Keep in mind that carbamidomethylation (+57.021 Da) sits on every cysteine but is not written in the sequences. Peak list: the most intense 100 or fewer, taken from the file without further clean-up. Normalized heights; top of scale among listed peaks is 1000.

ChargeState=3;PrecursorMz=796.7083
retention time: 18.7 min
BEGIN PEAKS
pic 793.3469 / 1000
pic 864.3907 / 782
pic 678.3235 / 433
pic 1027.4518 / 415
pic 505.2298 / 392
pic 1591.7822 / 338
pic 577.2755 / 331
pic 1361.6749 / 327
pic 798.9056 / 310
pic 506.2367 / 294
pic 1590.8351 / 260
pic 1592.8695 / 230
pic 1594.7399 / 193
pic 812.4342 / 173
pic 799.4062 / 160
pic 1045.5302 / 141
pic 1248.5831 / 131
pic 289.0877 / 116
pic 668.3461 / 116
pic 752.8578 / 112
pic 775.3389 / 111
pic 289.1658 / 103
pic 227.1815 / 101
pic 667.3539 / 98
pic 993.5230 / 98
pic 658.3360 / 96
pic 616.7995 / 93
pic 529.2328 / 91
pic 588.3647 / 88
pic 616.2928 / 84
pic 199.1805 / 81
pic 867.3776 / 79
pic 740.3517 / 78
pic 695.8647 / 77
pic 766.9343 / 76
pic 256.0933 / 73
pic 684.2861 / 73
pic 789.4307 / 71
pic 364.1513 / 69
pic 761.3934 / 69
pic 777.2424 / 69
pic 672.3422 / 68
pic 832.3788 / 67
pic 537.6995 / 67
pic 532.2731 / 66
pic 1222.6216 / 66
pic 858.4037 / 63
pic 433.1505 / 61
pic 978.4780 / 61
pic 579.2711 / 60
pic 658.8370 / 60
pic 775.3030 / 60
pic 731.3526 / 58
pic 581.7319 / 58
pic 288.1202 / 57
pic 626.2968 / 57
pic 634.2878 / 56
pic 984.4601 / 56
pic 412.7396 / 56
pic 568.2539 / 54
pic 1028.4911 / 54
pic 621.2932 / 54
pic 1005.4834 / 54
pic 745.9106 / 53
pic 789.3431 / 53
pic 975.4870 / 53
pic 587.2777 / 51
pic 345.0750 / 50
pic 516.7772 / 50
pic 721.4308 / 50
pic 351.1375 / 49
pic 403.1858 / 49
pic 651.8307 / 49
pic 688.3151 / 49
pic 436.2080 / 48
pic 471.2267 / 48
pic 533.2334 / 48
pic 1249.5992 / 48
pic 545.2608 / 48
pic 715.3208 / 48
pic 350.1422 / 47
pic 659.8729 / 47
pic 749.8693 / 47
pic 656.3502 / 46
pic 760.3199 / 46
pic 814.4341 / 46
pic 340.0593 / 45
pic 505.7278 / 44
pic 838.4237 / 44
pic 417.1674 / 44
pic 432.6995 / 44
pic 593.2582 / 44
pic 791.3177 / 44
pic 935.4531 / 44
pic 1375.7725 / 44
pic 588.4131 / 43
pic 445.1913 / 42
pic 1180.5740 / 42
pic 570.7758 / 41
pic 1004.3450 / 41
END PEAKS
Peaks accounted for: 577.2755 is y5; 678.3235 is y6; 793.3469 is y7; 864.3907 is y8; 432.6995 is y8(2+); 1027.4518 is y9; 570.7758 is y10(2+); 812.4342 is b7; 975.4870 is b8; 1248.5831 is b11; 1361.6749 is b12; 775.3389 is y7-H2O; 505.2298 is y9-H2O(2+); 587.2777 is b10-H2O(2+); 672.3422 is b12-H2O(2+); 199.1805 is a2; 288.1202 is internal ADT; 505.7278 is y9-H2O(2+) iso1
ID: ILYDHGIYTDGLYADTAAEMR (highly likely)
Formula: C106H158N26O35S
Calculated mass: 2387.1104 Da
Error: -3.1 ppm
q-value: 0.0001
Protein match: Amidohydrolase (Amuc_1688, B2UM62)
Location: 410-430
Order not shown by the fragments: I1-I7, T9-G11, A17-R21

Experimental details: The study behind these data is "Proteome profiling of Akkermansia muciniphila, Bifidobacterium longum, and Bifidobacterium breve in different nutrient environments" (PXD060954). Sample source (organism): Akkermansia muciniphila ATCC BAA-835. The protease used was trypsin. MS instrument: timsTOF Pro.